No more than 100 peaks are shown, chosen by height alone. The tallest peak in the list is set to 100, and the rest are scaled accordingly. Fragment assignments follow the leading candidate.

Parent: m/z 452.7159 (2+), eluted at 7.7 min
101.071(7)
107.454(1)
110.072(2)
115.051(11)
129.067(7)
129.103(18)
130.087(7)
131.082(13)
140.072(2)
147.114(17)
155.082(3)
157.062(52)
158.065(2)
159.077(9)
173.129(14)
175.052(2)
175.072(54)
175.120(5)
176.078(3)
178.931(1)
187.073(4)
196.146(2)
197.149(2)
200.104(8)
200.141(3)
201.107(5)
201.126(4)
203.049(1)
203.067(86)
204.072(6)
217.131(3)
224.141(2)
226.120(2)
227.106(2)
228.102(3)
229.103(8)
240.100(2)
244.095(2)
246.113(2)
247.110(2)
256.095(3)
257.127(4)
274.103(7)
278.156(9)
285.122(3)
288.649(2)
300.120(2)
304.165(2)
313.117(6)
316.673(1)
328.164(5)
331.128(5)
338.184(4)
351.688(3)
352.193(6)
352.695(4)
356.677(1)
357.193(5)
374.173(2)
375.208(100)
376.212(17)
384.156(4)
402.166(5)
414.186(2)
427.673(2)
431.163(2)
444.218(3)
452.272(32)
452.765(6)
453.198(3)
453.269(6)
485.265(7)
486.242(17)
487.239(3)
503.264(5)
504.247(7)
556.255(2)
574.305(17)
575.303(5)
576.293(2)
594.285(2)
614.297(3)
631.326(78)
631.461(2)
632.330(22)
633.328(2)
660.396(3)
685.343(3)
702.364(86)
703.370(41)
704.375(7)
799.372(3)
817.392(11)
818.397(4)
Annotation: 375.208 y3, 702.364 y7, 203.067 b2, 631.326 y6, 175.072 a2, 703.370 y7+i, 632.330 y6+i, 129.103 y1-18, 486.242 y4-17, 147.114 y1, 376.212 y3+i, 574.305 y5, 817.392 y8, 159.077 int(DA-28), 278.156 y2, 229.103 int(PM), 200.104 int(AQ), 129.067 int(AG), 101.071 Imm-Q, 274.103 b3, 130.087 y1-17, 704.375 y7+2i, 313.117 b4-18, 204.072 b2+i, 328.164 int(AGAQ), 503.264 y4, 575.303 y5+i, 331.128 b4, 402.166 b5, 201.107 int(PM-28), 818.397 y8+i, 187.073 int(DA), 384.156 b5-18, 257.127 int(GAQ), 351.688 y7^2, 685.343 y7-17, 256.095 b3-18, 176.078 a2+i, 614.297 y6-17, 244.095 int(DAG), 246.113 a3, 226.120 int(QP), 633.328 y6+2i
Ranked matches:
1. SDAGAQPMK (secure, 99%)
PTMs: none | Elemental formula: C36H61N11O14S | Theoretical neutral mass: 903.4120 Da | Explained intensity: 74% | Backbone bonds with an ion: 8 of 8 | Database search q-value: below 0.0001 | Order not fixed by the main ion series: none

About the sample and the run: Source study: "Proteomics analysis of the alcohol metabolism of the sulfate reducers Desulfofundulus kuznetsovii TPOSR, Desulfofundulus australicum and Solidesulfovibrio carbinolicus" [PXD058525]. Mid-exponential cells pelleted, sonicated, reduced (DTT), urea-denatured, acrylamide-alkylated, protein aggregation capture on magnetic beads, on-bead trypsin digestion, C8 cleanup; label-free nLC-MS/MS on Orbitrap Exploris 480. The sample: material: cells; genotype: wild type; treatment: electron donor: methanol; dose: 20 mM; medium: sulfate basal medium with cobalt and vitamin B12; time: mid-exponential phase. Enzyme: trypsin. Precursors were fragmented using HCD; instrument: Orbitrap Exploris 480.